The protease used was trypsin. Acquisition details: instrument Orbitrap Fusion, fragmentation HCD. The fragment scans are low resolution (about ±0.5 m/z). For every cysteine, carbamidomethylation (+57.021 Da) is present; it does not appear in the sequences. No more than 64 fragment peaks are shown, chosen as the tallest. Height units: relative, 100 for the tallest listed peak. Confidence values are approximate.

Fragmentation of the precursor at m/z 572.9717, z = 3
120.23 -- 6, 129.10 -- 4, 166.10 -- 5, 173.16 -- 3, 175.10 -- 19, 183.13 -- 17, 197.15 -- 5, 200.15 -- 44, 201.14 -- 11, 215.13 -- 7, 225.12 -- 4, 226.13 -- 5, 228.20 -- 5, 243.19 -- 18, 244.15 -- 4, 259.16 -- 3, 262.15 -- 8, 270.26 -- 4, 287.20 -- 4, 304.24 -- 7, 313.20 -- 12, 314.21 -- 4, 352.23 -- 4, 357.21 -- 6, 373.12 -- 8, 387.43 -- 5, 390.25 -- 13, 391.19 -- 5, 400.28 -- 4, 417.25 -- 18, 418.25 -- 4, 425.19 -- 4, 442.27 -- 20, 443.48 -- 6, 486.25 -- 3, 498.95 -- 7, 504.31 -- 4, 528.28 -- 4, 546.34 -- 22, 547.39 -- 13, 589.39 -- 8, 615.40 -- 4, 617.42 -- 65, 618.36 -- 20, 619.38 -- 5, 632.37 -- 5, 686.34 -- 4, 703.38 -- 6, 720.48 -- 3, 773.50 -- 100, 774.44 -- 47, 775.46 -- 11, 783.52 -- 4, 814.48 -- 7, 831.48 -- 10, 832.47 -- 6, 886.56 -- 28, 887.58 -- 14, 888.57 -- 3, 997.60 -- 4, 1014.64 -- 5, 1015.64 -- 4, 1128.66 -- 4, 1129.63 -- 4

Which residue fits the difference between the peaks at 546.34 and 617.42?
The difference is 71.08, which corresponds to alanine (A), residue mass 71.04.

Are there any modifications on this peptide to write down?
Yes. The peptide carries the following: formylation on K9.

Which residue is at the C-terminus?
Arginine, R.

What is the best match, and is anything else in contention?
  AQLEFNQIK[Formyl]AEIER (prob. 0.90)

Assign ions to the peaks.
120.23 (immonium F) | 175.10 (y1) | 183.13 (b2-NH3) | 200.15 (b2) | 287.20 (y2-NH3) | 304.24 (y2) | 313.20 (b3) | 400.28 (y3-NH3) | 417.25 (y3) | 418.25 (y3 isotope) | 442.27 (b4) | 546.34 (y4) | 589.39 (b5) | 617.42 (y5) | 618.36 (y5 isotope) | 686.34 (b6-NH3) | 703.38 (b6) | 773.50 (y6) | 774.44 (y6 isotope) | 831.48 (b7) | 832.47 (b7 isotope) | 886.56 (y7) | 887.58 (y7 isotope) | 997.60 (y8-NH3) | 1014.64 (y8) | 1128.66 (y9)

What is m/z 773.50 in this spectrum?
m/z 773.50: y6, the last 6 residues (KAEIER), charge 1+.

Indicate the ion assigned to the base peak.
m/z 773.50 represents y6, namely the last 6 residues (KAEIER), charge 1+.

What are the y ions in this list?
y1, y2, y3, y4, y5, y6, y7, y8 and y9.